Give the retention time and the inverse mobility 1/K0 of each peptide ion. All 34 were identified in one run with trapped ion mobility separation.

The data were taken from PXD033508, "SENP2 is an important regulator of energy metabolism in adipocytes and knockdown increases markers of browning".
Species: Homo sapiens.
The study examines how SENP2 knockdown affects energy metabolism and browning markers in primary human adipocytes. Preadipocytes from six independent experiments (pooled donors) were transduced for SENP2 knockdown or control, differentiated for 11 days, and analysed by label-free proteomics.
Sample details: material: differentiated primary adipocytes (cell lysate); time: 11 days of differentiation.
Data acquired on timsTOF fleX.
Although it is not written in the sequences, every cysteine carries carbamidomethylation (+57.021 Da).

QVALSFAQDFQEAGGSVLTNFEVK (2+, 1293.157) RT 79.2 min; 1/K0 = 1.299
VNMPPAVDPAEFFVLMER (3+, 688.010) RT 80.1 min; 1/K0 = 0.893
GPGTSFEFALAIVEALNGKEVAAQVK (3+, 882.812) RT 80.1 min; 1/K0 = 1.117
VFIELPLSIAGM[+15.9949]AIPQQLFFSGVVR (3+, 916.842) RT 80.5 min; 1/K0 = 0.997
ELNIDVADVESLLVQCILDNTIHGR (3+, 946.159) RT 80.7 min; 1/K0 = 1.098
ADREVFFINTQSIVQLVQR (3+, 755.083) RT 72.2 min; 1/K0 = 0.895
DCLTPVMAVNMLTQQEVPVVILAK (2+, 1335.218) RT 79.9 min; 1/K0 = 1.360
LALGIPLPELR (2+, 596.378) RT 64.6 min; 1/K0 = 0.902
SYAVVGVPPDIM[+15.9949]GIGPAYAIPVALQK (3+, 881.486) RT 70.4 min; 1/K0 = 1.055
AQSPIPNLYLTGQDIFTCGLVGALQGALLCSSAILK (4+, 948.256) RT 81.6 min; 1/K0 = 1.087
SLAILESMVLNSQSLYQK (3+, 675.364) RT 79.1 min; 1/K0 = 0.883
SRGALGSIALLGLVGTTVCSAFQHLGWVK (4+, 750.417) RT 80.7 min; 1/K0 = 0.971
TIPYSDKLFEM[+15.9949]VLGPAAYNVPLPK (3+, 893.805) RT 76.0 min; 1/K0 = 0.926
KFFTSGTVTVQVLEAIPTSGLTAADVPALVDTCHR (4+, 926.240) RT 77.1 min; 1/K0 = 1.062
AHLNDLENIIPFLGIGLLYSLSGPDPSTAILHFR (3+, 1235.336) RT 80.9 min; 1/K0 = 1.366
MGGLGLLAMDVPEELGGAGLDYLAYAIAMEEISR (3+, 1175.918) RT 81.6 min; 1/K0 = 1.139
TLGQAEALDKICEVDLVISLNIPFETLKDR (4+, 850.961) RT 79.4 min; 1/K0 = 1.029
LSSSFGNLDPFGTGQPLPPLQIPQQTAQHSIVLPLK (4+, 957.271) RT 77.6 min; 1/K0 = 1.113
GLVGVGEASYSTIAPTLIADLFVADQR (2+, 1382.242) RT 80.5 min; 1/K0 = 1.358
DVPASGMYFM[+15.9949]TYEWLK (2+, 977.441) RT 69.3 min; 1/K0 = 1.126
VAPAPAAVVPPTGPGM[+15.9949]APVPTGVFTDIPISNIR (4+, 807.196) RT 68.2 min; 1/K0 = 1.050
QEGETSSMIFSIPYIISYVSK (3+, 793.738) RT 80.4 min; 1/K0 = 1.025
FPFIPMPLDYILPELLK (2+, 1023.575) RT 81.6 min; 1/K0 = 1.150
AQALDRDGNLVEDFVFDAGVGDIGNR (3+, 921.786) RT 76.3 min; 1/K0 = 0.976
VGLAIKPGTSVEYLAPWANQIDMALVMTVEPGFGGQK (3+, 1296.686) RT 80.1 min; 1/K0 = 1.169
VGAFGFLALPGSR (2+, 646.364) RT 65.3 min; 1/K0 = 0.919
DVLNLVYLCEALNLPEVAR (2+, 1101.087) RT 80.2 min; 1/K0 = 1.308
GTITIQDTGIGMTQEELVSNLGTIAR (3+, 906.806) RT 73.7 min; 1/K0 = 0.980
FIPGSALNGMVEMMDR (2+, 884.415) RT 70.3 min; 1/K0 = 1.047
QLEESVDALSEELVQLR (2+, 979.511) RT 72.6 min; 1/K0 = 1.125
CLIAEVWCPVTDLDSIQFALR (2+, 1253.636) RT 80.1 min; 1/K0 = 1.292
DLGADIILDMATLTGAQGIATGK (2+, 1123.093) RT 80.8 min; 1/K0 = 1.237
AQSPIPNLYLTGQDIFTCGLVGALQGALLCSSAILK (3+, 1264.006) RT 81.5 min; 1/K0 = 1.358
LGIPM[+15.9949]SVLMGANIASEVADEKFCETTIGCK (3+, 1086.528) RT 78.0 min; 1/K0 = 1.162